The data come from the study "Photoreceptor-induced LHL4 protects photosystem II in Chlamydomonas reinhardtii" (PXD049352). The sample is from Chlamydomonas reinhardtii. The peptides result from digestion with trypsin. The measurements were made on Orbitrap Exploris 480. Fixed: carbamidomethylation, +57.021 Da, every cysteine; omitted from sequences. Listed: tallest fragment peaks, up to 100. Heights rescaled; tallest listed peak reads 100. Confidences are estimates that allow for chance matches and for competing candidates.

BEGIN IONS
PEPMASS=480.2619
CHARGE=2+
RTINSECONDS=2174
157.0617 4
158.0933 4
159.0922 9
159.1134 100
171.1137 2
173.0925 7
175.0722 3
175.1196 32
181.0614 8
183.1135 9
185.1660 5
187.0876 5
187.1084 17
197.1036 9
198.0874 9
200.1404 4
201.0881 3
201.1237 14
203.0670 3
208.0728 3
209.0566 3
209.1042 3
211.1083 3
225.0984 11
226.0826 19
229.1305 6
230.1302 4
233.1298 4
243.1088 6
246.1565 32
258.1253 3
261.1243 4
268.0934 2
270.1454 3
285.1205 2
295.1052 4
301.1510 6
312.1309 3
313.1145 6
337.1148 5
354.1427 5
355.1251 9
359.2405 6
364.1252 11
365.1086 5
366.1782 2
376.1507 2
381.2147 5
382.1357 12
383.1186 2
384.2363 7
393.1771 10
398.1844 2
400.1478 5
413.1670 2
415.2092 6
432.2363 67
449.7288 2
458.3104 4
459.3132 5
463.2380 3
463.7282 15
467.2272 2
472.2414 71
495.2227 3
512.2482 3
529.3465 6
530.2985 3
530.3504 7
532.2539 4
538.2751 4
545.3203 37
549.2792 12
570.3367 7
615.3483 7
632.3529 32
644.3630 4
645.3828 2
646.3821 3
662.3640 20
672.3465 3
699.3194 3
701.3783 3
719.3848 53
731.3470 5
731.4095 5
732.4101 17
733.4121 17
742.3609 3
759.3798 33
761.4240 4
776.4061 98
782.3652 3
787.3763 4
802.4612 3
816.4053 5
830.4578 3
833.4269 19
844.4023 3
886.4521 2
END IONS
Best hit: EVSDAVALR (highly likely); else EVSDAVLAR (less likely)
Mods: none | Chemical formula: C40H70N12O15 | Monoisotopic mass: 958.5084 Da | Matched intensity: 8% | Cleavages seen: 6 of 8 | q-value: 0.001
Peaks accounted for, assuming the first: y1 at 175.1196; y3 at 359.2405; y4 at 458.3104; y5 at 529.3465; y6 at 644.3630; y7 at 731.4095; y1-NH3 at 158.0933; b2-H2O at 211.1083; b4-H2O at 413.1670; a2 at 201.1237